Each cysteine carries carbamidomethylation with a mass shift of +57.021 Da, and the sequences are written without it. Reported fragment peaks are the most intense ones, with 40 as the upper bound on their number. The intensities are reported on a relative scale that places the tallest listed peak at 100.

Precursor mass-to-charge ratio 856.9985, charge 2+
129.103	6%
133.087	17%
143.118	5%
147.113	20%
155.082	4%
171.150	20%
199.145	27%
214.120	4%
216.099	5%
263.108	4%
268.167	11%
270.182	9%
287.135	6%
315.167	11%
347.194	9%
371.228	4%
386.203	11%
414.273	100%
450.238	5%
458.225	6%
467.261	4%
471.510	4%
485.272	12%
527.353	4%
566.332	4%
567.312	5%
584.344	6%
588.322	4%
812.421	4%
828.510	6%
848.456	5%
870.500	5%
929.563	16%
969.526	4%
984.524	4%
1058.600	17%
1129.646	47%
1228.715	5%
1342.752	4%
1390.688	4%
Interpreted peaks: y1 = 147.113 | y4 = 414.273 | y5 = 527.353 | y8 = 828.510 | y9 = 929.563 | y10 = 1058.600 | y11 = 1129.646 | y12 = 1228.715 | y13 = 1342.752 | b2 = 199.145 | b3 = 270.182 | b4 = 371.228 | b5 = 485.272 | b6 = 584.344 | y1-18 = 129.103 | b5-18 = 467.261 | b6-18 = 566.332 | b6-17 = 567.312 | a2 = 171.150 | internal-PG = 155.082 | internal-NV = 214.120 | internal-TN = 216.099 | internal-IPG = 268.167 | internal-ATN = 287.135 | internal-TNV = 315.167 | internal-VATN = 386.203
Putative IDs:
  VVATNVAETSLTIPGIK | 99%
Modifications: none | Molecular formula: C76H133N19O25 | Calculated monoisotopic mass: 1711.9720 Da | Precursor error: +6.1 ppm | Cleavages seen: 11 of 16 | Neutral mass: 1711.982 Da

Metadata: Sample species: Homo sapiens. Conditions of this sample: material: colorectal tissue, microdissected cells (FFPE); clinical group: cancer. The data were collected using HCD fragmentation.